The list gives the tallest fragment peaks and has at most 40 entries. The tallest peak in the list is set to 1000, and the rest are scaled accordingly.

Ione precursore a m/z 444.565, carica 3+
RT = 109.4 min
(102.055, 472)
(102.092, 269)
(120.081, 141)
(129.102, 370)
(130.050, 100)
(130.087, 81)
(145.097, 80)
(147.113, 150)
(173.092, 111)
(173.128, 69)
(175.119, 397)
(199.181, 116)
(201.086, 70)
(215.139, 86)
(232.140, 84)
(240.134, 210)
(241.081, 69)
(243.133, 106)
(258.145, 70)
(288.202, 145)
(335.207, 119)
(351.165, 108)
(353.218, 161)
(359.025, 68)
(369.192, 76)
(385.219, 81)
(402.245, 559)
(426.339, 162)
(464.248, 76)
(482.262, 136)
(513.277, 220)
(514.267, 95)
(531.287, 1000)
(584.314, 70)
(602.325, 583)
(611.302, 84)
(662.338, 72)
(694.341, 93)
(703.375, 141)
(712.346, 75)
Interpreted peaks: 175.12 y1, 288.20 y2, 402.25 y3, 531.29 y4, 602.33 y5, 703.38 y6, 258.15 b2, 385.22 y3-NH3, 513.28 y4-H2O, 514.27 y4-NH3, 584.31 y5-H2O, 240.13 b2-H2O, 353.22 b3-H2O, 482.26 b4-H2O, 611.30 b5-H2O, 712.35 b6-H2O, 102.06 a1, 145.10 int. TA-CO, 173.09 int. TA, 201.09 int. AE, 215.14 int. LE-CO, 243.13 int. LE
Proposed peptide: EKLEETAENLR, 0.99
Mods: none | Calculated mass: 1330.6729 Da | Matched intensity: 69% | Species: Danio rerio | Precursor neutral mass: 1330.673 Da

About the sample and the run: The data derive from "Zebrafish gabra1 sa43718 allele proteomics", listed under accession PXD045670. The sample was taken from Danio rerio. Recorded for this sample: material: whole brain homogenate. Digestion was done with trypsin. These spectra were measured on Q Exactive.